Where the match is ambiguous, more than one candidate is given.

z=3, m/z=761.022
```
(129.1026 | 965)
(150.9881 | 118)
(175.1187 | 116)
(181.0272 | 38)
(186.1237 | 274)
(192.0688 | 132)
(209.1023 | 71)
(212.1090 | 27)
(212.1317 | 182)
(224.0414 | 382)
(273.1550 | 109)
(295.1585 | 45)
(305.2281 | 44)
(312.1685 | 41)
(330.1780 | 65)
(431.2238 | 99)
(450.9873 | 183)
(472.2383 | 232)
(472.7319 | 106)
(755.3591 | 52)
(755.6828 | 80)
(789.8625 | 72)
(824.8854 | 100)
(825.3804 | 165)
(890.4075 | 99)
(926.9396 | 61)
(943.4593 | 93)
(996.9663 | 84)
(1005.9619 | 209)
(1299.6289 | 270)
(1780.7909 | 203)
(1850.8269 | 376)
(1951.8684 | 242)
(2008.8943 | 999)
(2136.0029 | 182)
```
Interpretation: SGKGTAMAYDQIDGAPEERER 0.90
Chemical formula: C93H149N29O36S
Bond coverage: 9 of 20
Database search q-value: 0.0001
Protein's organism: Bacillus subtilis
Stretches of unproven order: S1-K3, A8-D10, Q11-D13, G14-E17, E18-E20
Fragment annotation:
```
(129.1026 | 965) <?>
(150.9881 | 118) <?>
(175.1187 | 116) <y1+>
(181.0272 | 38) <?>
(186.1237 | 274) <int. GK>
(192.0688 | 132) <?>
(209.1023 | 71) <?>
(212.1090 | 27) <?>
(212.1317 | 182) <?>
(224.0414 | 382) <?>
(273.1550 | 109) <b3+>
(295.1585 | 45) <y4++>
(305.2281 | 44) <?>
(312.1685 | 41) <b4-H2O+>
(330.1780 | 65) <b4+>
(431.2238 | 99) <b5+>
(450.9873 | 183) <?>
(472.2383 | 232) <y8++>
(472.7319 | 106) <?>
(755.3591 | 52) <precursor-NH3+++>
(755.6828 | 80) <?>
(789.8625 | 72) <?>
(824.8854 | 100) <y14++>
(825.3804 | 165) <y14++ isotope>
(890.4075 | 99) <y15++>
(926.9396 | 61) <?>
(943.4593 | 93) <y8+>
(996.9663 | 84) <?>
(1005.9619 | 209) <?>
(1299.6289 | 270) <y11+>
(1780.7909 | 203) <?>
(1850.8269 | 376) <y16+>
(1951.8684 | 242) <y17+>
(2008.8943 | 999) <y18+>
(2136.0029 | 182) <?>
```

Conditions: The sample under study is from Bacillus subtilis subsp. subtilis str. 168. Digestion: trypsin. The measurements were made on Q Exactive.